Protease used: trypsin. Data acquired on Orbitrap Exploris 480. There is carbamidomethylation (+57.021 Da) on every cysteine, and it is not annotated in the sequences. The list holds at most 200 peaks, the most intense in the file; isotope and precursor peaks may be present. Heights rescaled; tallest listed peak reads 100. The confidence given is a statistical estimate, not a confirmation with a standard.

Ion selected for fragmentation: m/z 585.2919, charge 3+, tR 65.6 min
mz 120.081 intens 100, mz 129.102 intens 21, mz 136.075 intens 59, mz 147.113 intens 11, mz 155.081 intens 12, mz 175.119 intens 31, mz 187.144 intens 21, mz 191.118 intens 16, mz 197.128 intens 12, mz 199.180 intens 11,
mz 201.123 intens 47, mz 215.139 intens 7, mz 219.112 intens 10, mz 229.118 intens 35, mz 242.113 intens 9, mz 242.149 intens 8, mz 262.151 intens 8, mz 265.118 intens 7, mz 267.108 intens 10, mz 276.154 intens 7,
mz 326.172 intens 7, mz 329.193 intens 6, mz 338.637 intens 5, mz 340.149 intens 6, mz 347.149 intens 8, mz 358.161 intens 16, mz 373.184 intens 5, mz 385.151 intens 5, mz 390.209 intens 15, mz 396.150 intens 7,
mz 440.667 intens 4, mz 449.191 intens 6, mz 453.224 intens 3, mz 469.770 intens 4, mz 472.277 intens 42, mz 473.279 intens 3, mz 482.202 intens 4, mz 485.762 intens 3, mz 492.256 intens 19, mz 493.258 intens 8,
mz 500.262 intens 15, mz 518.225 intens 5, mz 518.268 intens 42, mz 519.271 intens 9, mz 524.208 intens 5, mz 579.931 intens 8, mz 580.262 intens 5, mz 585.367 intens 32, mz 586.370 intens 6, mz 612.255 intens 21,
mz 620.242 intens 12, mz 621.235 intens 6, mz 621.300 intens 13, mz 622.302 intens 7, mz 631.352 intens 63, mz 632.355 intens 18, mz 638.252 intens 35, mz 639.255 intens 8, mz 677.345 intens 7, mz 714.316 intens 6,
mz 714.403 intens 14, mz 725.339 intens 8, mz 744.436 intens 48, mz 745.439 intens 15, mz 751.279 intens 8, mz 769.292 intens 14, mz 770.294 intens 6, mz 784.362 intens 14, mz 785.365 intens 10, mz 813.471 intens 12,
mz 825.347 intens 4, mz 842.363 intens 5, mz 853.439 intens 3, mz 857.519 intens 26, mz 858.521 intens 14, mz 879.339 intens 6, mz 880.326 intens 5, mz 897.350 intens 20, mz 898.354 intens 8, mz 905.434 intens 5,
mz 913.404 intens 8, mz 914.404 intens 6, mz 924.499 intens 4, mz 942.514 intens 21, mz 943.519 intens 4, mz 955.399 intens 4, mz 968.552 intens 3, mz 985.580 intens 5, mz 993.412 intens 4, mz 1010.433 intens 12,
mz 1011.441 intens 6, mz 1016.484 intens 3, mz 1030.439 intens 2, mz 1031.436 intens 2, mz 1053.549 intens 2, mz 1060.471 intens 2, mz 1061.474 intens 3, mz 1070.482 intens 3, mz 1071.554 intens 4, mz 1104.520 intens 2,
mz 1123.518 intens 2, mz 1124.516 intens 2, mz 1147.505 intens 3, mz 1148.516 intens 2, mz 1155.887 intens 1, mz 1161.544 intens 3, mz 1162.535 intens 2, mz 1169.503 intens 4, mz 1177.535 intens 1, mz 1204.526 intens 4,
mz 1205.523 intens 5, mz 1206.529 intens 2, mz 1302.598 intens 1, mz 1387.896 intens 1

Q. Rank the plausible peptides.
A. EHEQNMQLLLQQSR (prob. 0.99)

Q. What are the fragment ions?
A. 175.12 y1, 262.15 y2, 267.11 b2, 373.18 y3-NH3, 385.15 b6(2+), 390.21 y3, 396.15 b3, 440.67 b7-NH3(2+), 500.26 y4-H2O, 518.27 y4, 519.27 y4 M+1, 524.21 b4, 620.24 b5-H2O, 631.35 y5, 632.36 y5 M+1, 638.25 b5, 639.26 b5 M+1, 744.44 y6, 745.44 y6 M+1, 751.28 b6-H2O, 769.29 b6, 770.29 b6 M+1, 857.52 y7, 858.52 y7 M+1, 879.34 b7-H2O, 880.33 b7-NH3, 897.35 b7, 898.35 b7 M+1, 968.55 y8-NH3, 985.58 y8, 993.41 b8-NH3, 1010.43 b8, 1011.44 b8 M+1, 1123.52 b9, 1124.52 b9 M+1

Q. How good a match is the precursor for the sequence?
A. The expected m/z is 585.2932, making the error -2.2 ppm.

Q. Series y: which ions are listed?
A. y1, y2, y3, y4, y5, y6, y7 and y8.

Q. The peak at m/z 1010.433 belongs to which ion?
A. What appears at m/z 1010.433 is b8, namely the first 8 residues (EHEQNMQL), charge 1+.

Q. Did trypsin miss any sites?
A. Count: 0.